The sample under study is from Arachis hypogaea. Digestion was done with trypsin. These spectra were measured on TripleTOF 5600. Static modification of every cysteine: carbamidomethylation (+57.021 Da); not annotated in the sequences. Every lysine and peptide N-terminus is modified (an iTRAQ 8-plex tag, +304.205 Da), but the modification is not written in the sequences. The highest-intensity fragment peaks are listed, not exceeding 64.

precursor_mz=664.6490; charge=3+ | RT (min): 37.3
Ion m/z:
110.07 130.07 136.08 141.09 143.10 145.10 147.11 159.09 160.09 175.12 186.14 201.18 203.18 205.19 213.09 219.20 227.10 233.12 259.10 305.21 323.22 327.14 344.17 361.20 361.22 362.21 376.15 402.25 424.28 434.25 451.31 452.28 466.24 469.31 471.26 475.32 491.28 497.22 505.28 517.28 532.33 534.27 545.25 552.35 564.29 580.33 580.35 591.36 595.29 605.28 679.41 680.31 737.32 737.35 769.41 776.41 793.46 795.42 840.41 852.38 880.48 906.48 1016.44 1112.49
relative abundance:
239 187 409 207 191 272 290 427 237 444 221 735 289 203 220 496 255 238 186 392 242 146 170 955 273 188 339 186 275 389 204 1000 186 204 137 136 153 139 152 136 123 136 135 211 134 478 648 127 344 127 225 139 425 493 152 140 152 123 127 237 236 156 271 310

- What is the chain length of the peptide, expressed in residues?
  A total of 15 residues.

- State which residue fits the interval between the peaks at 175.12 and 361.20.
  A residue mass of 186.08, that of tryptophan (W), matches the observed gap of 186.08.

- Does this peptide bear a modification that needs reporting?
  No, none to report.

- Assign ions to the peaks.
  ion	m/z
y1	175.12
y2	361.20
y5	680.31
y6	737.35
y9	1112.49
b1	452.28
b3	679.41
b5	793.46
b6	880.48
y2-NH3	344.17
b5-NH3	776.41
a1	424.28
a2	552.35
internal PYD	376.15
W immonium	159.09

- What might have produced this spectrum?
  FQVGGSPYDGFGDWR
How sure: 99%
Close rivals: none

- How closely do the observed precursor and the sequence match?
  The calculated value is m/z 664.6566, and the resulting error is -11.5 ppm.

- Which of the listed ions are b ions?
  b1, b3, b5 and b6.

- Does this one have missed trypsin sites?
  It has none.

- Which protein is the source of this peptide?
  PUM-HD domain-containing protein (Ahy_B09g098920, A0A444XTA4), residues 128 to 142.